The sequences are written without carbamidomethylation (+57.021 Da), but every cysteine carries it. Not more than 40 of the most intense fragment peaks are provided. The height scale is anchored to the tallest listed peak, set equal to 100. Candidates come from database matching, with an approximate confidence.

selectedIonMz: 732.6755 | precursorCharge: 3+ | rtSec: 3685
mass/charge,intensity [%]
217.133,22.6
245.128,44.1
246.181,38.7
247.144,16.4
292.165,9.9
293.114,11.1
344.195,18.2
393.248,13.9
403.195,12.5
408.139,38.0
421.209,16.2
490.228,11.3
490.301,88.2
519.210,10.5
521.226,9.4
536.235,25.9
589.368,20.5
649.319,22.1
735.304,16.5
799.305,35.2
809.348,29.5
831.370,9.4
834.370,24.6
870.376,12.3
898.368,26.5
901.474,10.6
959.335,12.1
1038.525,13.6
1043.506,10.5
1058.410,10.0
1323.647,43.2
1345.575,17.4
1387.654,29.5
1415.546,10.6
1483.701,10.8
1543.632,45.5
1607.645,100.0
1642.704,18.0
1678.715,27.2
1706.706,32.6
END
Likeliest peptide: KYEDICPSTHNM[Oxidation]DVPFVK, probability 99%
From protein: Eukaryotic translation initiation factor 5A (g.17270, A0A1B6GK56)
Observed mass: 2195.005 Da
Residues whose order the peaks leave open: K1-Y2, P7-N11, M12-D13, V17-K18
Peak identities:
mz,ion
246.181,y2
393.248,y3
490.301,y4
589.368,y5
1387.654,y12
292.165,b2
421.209,b3
536.235,b4
649.319,b5
809.348,b6
1345.575,b11
1607.645,b13
1706.706,b14
901.474,y8-CH4SO
1483.701,y13-CH4SO
403.195,b3-H2O
519.210,b4-NH3
1642.704,b14-CH4SO
1678.715,a14
217.133,internal-PF-CO
245.128,internal-PF
247.144,internal-FV
293.114,internal-YE
344.195,internal-VPF
408.139,internal-YED
521.226,internal-YEDI

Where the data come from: Conditions of this sample: organism: Cuerna striata; material: spermatostyles (pooled from several males); extract: SDS-PAGE gel slice, in-gel tryptic digest; fraction: gel slice 4. Protease used: trypsin. Instrument: Orbitrap Fusion Lumos.